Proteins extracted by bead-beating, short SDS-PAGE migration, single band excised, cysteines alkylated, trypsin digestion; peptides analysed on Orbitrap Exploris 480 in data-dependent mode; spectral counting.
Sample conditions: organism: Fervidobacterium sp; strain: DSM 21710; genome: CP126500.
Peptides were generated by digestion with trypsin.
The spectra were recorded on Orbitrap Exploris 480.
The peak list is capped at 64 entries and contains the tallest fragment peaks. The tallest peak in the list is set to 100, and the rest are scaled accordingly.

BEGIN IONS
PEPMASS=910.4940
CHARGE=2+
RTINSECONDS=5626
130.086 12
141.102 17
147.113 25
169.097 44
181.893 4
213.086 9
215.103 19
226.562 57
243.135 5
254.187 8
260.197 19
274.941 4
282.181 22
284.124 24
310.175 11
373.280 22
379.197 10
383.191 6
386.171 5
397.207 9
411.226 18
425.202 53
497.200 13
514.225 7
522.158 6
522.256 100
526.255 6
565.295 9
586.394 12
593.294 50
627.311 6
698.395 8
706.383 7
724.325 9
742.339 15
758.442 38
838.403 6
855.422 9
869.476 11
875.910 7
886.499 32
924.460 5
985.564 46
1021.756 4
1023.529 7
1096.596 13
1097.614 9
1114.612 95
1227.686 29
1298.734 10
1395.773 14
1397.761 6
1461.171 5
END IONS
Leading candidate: [Gln->pyro-Glu]-QVVDPAIEVQGDNVIIK
Assignment confidence: confident
Also possible: nothing close
Modified residues: cyclisation to pyroglutamate on the N-terminus
Elemental formula: C81H134N20O27
Theoretical neutral mass: 1818.9727 Da
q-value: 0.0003
Residues the ladder does not order: Q1-V3, G11-D12, N13-V14
Interpreted peaks: y_1-NH3 130.086; internal-PA-CO 141.102; y_1 147.113; internal-PA 169.097; internal-DP 213.086; internal-VD 215.103; internal-IE 243.135; y_2 260.197; a_3 282.181; internal-DPA 284.124; b_3 310.175; y_3 373.280; internal-VDPA 383.191; a_4 397.207; internal-VVDP 411.226; b_4 425.202; b_5 522.256; a_6 565.295; y_5 586.394; b_6 593.294; y_13++ 698.395; b_7 706.383; y_7 758.442; y_8-NH3 869.476; y_8 886.499; y_9 985.564; y_10-H2O 1096.596; y_10 1114.612; y_11 1227.686; y_12 1298.734; y_13 1395.773